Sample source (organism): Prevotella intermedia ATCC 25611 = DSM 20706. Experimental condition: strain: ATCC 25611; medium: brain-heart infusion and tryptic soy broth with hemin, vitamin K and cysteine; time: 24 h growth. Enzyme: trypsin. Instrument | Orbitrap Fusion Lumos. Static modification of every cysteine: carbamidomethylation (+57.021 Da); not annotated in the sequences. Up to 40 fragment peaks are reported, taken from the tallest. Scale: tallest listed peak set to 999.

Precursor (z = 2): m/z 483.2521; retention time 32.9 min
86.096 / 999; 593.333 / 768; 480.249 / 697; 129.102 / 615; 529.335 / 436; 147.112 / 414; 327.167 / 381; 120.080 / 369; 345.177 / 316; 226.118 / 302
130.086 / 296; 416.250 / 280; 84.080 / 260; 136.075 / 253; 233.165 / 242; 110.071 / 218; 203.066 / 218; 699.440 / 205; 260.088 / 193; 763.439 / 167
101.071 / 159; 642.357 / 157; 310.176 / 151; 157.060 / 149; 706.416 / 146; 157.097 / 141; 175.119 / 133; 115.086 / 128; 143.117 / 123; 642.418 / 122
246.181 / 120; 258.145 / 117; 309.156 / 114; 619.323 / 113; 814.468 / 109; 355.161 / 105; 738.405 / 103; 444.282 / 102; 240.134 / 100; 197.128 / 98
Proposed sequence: SN(+0.98)GLLSM(+15.99)VK
Conf.: 98%
PTMs: deamidation on N2 and oxidation on M7 | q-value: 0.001
Assignments:
* 84.080 = immonium K-NH3
* 86.096 = immonium L/I
* 129.102 = y1-H2O
* 130.086 = y1-NH3
* 147.112 = y1
* 203.066 = b2
* 246.181 = y2
* 260.088 = b3
* 355.161 = b4-H2O
* 416.250 = y4-CH4SO
* 480.249 = y4
* 529.335 = y5-CH4SO
* 593.333 = y5
* 642.418 = y6-CH4SO
* 699.440 = y7-CH4SO
* 706.416 = y6
* 763.439 = y7
* 814.468 = y8-CH4SO